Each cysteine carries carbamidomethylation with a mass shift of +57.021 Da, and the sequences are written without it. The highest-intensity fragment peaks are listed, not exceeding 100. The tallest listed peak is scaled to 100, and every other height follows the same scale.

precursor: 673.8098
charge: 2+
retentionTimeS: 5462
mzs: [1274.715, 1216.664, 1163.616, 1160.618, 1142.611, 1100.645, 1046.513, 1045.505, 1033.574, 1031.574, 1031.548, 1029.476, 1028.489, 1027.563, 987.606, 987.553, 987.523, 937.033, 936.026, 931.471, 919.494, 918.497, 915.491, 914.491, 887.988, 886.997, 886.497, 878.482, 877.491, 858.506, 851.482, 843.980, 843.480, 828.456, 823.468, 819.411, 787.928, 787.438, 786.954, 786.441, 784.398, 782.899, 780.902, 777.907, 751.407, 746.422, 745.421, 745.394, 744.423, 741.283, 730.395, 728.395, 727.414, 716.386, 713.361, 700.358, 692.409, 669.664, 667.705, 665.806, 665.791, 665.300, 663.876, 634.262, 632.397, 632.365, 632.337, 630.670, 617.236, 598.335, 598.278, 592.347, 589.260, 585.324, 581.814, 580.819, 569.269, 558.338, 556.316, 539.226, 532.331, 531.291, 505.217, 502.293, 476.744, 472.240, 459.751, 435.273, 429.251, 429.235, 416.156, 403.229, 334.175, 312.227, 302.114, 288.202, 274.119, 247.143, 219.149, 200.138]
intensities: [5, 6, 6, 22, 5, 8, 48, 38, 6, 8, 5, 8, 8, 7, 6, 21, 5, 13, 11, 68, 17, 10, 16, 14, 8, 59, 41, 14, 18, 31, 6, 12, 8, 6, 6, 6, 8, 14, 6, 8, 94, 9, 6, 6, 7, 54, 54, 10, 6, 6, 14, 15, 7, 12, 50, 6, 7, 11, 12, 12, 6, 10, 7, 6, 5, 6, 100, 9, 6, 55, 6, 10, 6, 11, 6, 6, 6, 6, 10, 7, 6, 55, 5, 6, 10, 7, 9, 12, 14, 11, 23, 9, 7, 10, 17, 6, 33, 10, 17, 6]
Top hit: DWNFADYFLR, 99%
Modifications: none | Formula: C65H83N15O17 | Bonds covered: 7 of 9 | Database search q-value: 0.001 | Cleavage: one end was not made by the enzyme | Order not fixed by the main ion series: D1-W2, L9-R10
Identified fragments:
- 288.202: y2
- 435.273: y3
- 598.335: y4
- 713.361: y5
- 784.398: y6
- 931.471: y7
- 1045.505: y8
- 302.114: b2
- 416.156: b3
- 634.262: b5
- 1028.489: y8-17
- 617.236: b5-17
- 274.119: a2
- 665.300: parent-17^2
- 665.806: parent-17^2 isotope
- 1046.513: y8 isotope

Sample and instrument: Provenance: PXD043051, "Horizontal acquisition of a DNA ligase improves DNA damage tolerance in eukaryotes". The sample was sourced from Adineta vaga. Recorded for this sample: material: whole animal soluble protein extract. Proteolysis was carried out with trypsin. The spectra were recorded on timsTOF Pro.